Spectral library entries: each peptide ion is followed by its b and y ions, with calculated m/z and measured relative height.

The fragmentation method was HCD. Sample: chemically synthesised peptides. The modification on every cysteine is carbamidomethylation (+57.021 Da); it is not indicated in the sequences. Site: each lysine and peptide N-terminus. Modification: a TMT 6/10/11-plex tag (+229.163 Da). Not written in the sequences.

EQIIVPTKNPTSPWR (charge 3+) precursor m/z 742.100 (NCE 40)
175.119 56 y1
359.213 49 b1
361.198 2 y2
458.251 19 y3
487.271 100 b2
545.283 10 y4
600.355 98 b3
607.846 7 y8++
646.331 3 y5
658.370 3 y9++
684.437 8 b8++
706.896 44 y10++
713.440 93 b4
741.458 20 b9++
743.383 41 y6
756.430 15 y11++
812.508 56 b5
812.972 5 y12++
840.508 8 b11++
857.426 15 y7
869.514 7 y13++
884.024 3 b12++
1010.608 5 b7
1025.590 7 b14++
1214.684 7 y8
1315.732 7 y9
1412.785 49 y10
1511.853 10 y11
1624.937 5 y12

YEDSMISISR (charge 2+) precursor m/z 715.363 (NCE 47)
175.119 86 y1
262.151 23 y2
375.235 9 y3
393.234 35 b1
462.267 17 y4
522.276 21 b2
575.351 7 y5
637.303 100 b3
724.335 83 b4
793.424 35 y7
855.376 40 b5
908.451 5 y8
968.460 5 b6
1037.493 9 y9
1055.492 2 b7

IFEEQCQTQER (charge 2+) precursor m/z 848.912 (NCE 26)
175.119 39 y1
304.162 6 y2
343.254 76 b1
432.220 6 y3
490.323 25 b2
533.268 8 y4
619.365 32 b3
661.326 9 y5
748.408 32 b4
821.357 13 y6
876.466 23 b5
949.416 34 y7
1036.497 14 b6
1078.458 32 y8
1164.556 19 b7
1207.501 25 y9
1265.603 11 b8
1354.569 100 y10
1393.662 8 b9
1522.704 28 b10

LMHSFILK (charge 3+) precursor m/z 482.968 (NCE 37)
306.180 75 b3++
343.254 36 b1
349.696 84 b4++
376.276 71 y1
423.231 10 b5++
474.295 84 b2
479.773 2 b6++
489.360 100 y2
602.444 31 y3
611.354 13 b3
698.386 8 b4
749.512 10 y4
836.544 5 y5
845.454 2 b5

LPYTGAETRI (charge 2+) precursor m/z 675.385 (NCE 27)
343.254 100 b1
389.251 39 y3
440.307 1 b2
504.261 4 y9++
603.370 2 b3
609.838 11 b9++
646.352 2 y6
704.418 2 b4
747.400 2 y7
761.440 1 b5
832.477 2 b6
961.519 11 b7
1007.516 36 y9

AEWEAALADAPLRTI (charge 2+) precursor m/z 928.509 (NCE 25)
301.207 6 b1
389.251 1 y3
430.250 12 b2
599.388 7 y5
616.329 4 b3
670.425 100 y6
745.372 10 b4
812.438 11 b13++
816.409 5 b5
856.489 6 y8
862.962 7 b14++
887.446 6 b6
969.573 4 y9
1000.530 7 b7
1040.610 3 y10
1111.647 5 y11
1186.594 42 b9
1240.690 2 y12
1257.631 4 b10

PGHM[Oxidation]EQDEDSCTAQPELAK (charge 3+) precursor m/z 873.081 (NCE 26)
376.276 8 y1
393.750 25 y5++
447.313 14 y2
457.779 2 y6++
520.737 2 b7++
521.303 2 b3
560.397 8 y3
585.258 5 b8++
642.772 10 b9++
686.288 7 b10++
689.440 3 y4
766.303 8 b11++
786.492 100 y5
816.827 16 b12++
852.346 17 b13++
914.551 11 y6
916.375 57 b14++
985.588 7 y7
1040.467 2 b7
1284.536 3 b9

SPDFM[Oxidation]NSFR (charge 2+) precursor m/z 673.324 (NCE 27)
175.119 32 y1
317.202 86 b1
322.187 5 y2
409.219 3 y3
515.227 5 y8++
523.262 4 y4
529.282 100 b3
676.350 11 b4
817.366 39 y6
823.386 5 b5
1024.461 3 b7
1029.446 22 y8
1171.529 4 b8

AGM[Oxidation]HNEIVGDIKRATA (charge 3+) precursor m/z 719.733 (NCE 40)
191.103 4 y2
301.207 35 b1
321.665 10 b4++
358.229 32 b2
378.687 38 b5++
388.253 6 y5++
418.241 13 y4
443.208 42 b6++
444.795 100 y6++
499.750 6 b7++
502.309 7 y7++
505.264 13 b3
530.819 10 y8++
580.353 10 y9++
636.896 24 y10++
642.323 6 b4
701.417 10 y11++
758.438 17 y12++
775.499 6 y5
826.968 18 y13++
885.409 3 b6
888.583 28 y6
1003.610 7 y7
1060.631 31 y8
1159.700 30 y9
1272.784 11 y10
1401.826 6 y11
1515.869 7 y12

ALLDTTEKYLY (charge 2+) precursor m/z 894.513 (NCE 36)
295.165 2 y2
301.207 70 b1
414.291 66 b2
527.375 34 b3
642.402 100 b4
665.903 68 b8++
743.450 16 b5
747.434 69 b9++
803.976 38 b10++
815.486 32 y4
844.498 15 b6
944.529 12 y5
973.540 29 b7
1045.577 13 y6
1146.624 40 y7
1261.651 23 y8
1374.735 20 y9
1487.819 16 y10